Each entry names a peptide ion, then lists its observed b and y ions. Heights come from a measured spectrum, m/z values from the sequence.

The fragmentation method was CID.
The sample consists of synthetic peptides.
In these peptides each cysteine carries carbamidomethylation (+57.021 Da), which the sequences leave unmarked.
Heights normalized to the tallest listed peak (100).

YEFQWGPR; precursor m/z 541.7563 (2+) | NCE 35
mz:258.140 ab:3 (y4^2)
mz:272.172 ab:10 (y2)
mz:293.113 ab:55 (b2)
mz:329.193 ab:43 (y3)
mz:395.703 ab:8 (y6^2)
mz:440.182 ab:11 (b3)
mz:460.225 ab:4 (y7^2)
mz:515.273 ab:37 (y4)
mz:568.240 ab:10 (b4)
mz:643.331 ab:23 (y5)
mz:754.320 ab:20 (b5)
mz:790.399 ab:100 (y6)
mz:811.341 ab:6 (b6)
mz:908.394 ab:1 (b7)
mz:919.442 ab:2 (y7)

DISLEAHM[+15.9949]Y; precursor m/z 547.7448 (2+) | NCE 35
mz:182.081 ab:18 (y1)
mz:229.118 ab:24 (b2)
mz:269.110 ab:4 (y4^2)
mz:316.150 ab:13 (b3)
mz:329.117 ab:4 (y2)
mz:383.690 ab:6 (b7^2)
mz:390.173 ab:1 (y6^2)
mz:429.234 ab:8 (b4)
mz:433.689 ab:25 (y7^2)
mz:457.208 ab:34 (b8^2)
mz:466.175 ab:34 (y3)
mz:490.231 ab:10 (y8^2)
mz:537.213 ab:27 (y4)
mz:558.277 ab:6 (b5)
mz:629.314 ab:7 (b6)
mz:666.255 ab:42 (y5)
mz:766.373 ab:4 (b7)
mz:779.339 ab:23 (y6)
mz:866.371 ab:100 (y7)
mz:913.408 ab:17 (b8)

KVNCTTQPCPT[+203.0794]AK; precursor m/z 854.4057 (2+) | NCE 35
mz:416.703 ab:19 (b7^2)
mz:438.710 ab:1 (y6^2)
mz:502.244 ab:2 (b4)
mz:603.292 ab:9 (b5)
mz:619.330 ab:14 (y4)
mz:704.340 ab:20 (b6)
mz:740.824 ab:6 (y11^2)
mz:745.834 ab:5 (b11^2)
mz:781.353 ab:2 (b12^2)
mz:790.358 ab:4 (y12^2)
mz:832.398 ab:100 (b7)
mz:876.413 ab:34 (y6)
mz:929.451 ab:3 (b8)
mz:1004.472 ab:11 (y7)
mz:1089.482 ab:32 (b9)
mz:1105.519 ab:9 (y8)
mz:1186.534 ab:3 (b10)
mz:1206.567 ab:6 (y9)
mz:1366.598 ab:3 (y10)
mz:1480.641 ab:8 (y11)
mz:1561.698 ab:2 (b12)
mz:1579.709 ab:6 (y12)